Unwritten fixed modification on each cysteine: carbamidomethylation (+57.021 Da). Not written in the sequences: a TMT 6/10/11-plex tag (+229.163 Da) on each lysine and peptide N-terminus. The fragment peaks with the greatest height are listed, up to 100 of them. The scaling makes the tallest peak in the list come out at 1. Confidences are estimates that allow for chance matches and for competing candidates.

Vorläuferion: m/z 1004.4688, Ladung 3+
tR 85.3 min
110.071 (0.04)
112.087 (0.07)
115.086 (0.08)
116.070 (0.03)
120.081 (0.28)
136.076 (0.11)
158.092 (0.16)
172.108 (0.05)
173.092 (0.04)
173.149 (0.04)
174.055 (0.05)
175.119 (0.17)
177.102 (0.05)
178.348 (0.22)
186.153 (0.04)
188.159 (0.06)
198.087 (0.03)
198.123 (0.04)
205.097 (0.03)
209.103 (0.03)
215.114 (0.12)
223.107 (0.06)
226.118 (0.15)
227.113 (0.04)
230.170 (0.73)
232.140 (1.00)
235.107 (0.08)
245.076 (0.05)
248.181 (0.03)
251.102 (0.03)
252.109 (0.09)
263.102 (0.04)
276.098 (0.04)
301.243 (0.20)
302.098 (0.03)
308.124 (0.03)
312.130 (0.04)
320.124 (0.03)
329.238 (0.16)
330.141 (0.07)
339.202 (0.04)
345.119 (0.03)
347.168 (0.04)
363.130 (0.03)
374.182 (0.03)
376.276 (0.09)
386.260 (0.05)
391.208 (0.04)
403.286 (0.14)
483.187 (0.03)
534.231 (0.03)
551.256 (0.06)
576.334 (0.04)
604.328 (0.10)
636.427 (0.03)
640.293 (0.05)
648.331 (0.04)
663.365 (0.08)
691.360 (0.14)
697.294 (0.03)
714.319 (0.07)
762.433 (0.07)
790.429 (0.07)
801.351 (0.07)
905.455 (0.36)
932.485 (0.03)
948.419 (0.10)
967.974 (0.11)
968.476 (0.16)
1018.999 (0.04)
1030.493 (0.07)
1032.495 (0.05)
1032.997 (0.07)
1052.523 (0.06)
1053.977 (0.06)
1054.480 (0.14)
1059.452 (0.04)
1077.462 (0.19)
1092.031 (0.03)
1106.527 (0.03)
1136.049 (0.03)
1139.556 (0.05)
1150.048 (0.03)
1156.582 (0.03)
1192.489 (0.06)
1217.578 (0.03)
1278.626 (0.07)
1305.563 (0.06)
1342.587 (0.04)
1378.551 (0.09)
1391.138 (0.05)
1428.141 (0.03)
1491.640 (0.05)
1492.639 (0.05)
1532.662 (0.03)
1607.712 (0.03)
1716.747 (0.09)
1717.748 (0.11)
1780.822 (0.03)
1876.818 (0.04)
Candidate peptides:
1) VGW[+31.9898]SVDFSRPQLGEDEFSYGFDGR | 90%
Mods: dioxidation on W3; Elemental formula: C132[13C]4H192N33[15N]O44; Calculated monoisotopic mass: 3010.3936 Da; Error: -3.0 ppm; Explained intensity: 79%; Bonds covered: 20 of 23; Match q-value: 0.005; From protein: Heterogeneous nuclear ribonucleoprotein U-like protein 2 (HNRNPUL2, Q1KMD3); Position in protein: 316-339; Species: Homo sapiens; Neutral mass: 3010.385 Da; Residues the ladder does not order: P10-Q11, G13-E14, G20-F21
Matched peaks:
112.087: imm R-NH3
120.081: imm F
136.076: imm Y
158.092: y1-NH3
175.119: y1
177.102: int(GF-CO)
198.123: int(PQ-CO)
205.097: int(GF)
215.114: y2-NH3
223.107: int(SY-CO)
226.118: int(PQ)
230.170: cleaved tag
232.140: y2
235.107: int(FS)
245.076: int(ED)
251.102: int(SY)
263.102: int(DF)
276.098: int(GW[+31.9898])
301.243: a1
302.098: int(GED)
308.124: int(SYG)
320.124: int(GFD)
329.238: b1
330.141: y3-NH3
339.202: int(PQL)
345.119: int(GW[+31.9898]S-H2O)
347.168: y3
363.130: int(GW[+31.9898]S)
386.260: b2
391.208: int(FSR)
483.187: int(YGFD)
534.231: y5-NH3
551.256: y5
576.334: a3
604.328: b3
640.293: int(PQLGED)
648.331: b9^2
663.365: a4
691.360: b4
697.294: y6-NH3
714.319: y6
762.433: a5
790.429: b5
801.351: y7
905.455: b6
948.419: y8
967.974: b15^2
968.476: b15^2 13C
1032.495: b16^2
1032.997: b16^2 13C
1052.523: b7
1053.977: y18^2
1054.480: y18^2 13C
1059.452: y9-H2O
1077.462: y9
1139.556: b8
1192.489: y10
1278.626: b9-NH3
1378.551: y12
1491.640: y13
1492.639: y13 13C
1716.747: y15
1717.748: y15 13C

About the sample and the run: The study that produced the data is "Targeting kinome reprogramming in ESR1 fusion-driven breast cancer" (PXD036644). Species in the dataset: Homo sapiens and Mus musculus. The proteins had been digested by trypsin. Mass spectrometer LTQ Orbitrap, fragmentation HCD.